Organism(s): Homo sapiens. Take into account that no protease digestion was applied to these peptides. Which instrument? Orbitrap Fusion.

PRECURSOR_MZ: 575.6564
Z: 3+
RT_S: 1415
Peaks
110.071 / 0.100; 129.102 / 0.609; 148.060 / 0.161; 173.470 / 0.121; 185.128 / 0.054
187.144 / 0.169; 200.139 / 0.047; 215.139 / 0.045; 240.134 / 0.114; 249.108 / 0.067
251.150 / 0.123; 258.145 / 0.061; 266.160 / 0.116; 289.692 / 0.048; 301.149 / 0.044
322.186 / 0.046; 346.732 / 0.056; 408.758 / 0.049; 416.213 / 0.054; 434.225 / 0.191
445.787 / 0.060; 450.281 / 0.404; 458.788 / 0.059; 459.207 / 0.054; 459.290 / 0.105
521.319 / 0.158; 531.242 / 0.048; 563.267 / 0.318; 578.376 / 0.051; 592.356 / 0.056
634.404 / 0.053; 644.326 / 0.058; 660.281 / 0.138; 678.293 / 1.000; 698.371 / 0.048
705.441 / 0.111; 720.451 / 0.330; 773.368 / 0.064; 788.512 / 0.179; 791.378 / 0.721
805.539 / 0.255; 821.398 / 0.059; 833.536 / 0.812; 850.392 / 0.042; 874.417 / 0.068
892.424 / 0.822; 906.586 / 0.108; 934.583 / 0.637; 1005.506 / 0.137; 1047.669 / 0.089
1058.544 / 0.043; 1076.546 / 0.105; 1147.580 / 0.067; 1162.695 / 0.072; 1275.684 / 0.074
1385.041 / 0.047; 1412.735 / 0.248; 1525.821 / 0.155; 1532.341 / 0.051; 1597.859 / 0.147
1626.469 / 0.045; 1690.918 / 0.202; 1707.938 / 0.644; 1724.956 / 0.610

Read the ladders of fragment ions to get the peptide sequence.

From precursor m/z 575.6564 and charge 3+, the neutral mass comes to 1723.947 Da.

y ladder, read from the C-terminal end, beginning with water plus a proton (19.018):
y1 148.060: +129.042 = E
y2 249.108: +101.048 = T
y4 434.225: +185.117 = a gap that fits G + K (order open)
y5 563.267: +129.042 = E
y6 678.293: +115.026 = D
y7 791.378: +113.085 = L/I
y8 892.424: +101.046 = T
y9 1005.506: +113.082 = L/I
y10 1076.546: +71.040 = A
y11 1147.580: +71.034 = A
y12 1275.684: +128.104 = K
y13 1412.735: +137.051 = H
y14 1525.821: +113.086 = L/I
Difference between MH+ and the last y ion: 199.13 = a gap that fits A + K (order open)

The b ions, taken from the N-terminus, build up from a proton (1.007):
b2 200.139: +199.132 = a gap that fits A + K (order open)
b4 450.281: +250.142 = a gap that fits H + L/I (order open)
b5 578.376: +128.095 = K
b7 720.451: +142.075 = perhaps A + A
b8 833.536: +113.085 = L/I
b9 934.583: +101.047 = T
b10 1047.669: +113.086 = L/I
b11 1162.695: +115.026 = D

These singly charged ions give only part of the sequence: [199.132 Da]LHKAALTLDE[185.117 Da]TE. L stands for leucine or isoleucine, which have the same mass.

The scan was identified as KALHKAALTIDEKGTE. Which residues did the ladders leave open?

199.132 = KA (calculated 199.132)
185.117 = KG (calculated 185.116)
The whole peptide comes to 1723.947 Da, against 1723.947 measured.

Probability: 99%
Annotation: 148.06 is y1, 249.11 is y2, 434.23 is y4, 563.27 is y5, 678.29 is y6, 791.38 is y7, 892.42 is y8, 1005.51 is y9, 1076.55 is y10, 1147.58 is y11, 1275.68 is y12, 1412.74 is y13, 1525.82 is y14, 200.14 is b2, 450.28 is b4, 578.38 is b5, 289.69 is b5(2+), 720.45 is b7, 833.54 is b8, 934.58 is b9, 1047.67 is b10, 1162.70 is b11, 416.21 is y4-18, 660.28 is y6-18, 773.37 is y7-18, 874.42 is y8-18, 1058.54 is y10-18, 408.76 is b8-17(2+), 458.79 is b9-18(2+), 805.54 is a8, 906.59 is a9, 1724.96 is precursor, 185.13 is AL internal, 187.14 is LT-28 internal, 215.14 is LT internal, 240.13 is EK-18 internal, 251.15 is LH internal, 258.15 is EK internal, 266.16 is HK internal, 322.19 is ALH internal, 459.21 is TIDE internal, 110.07 is imm(H)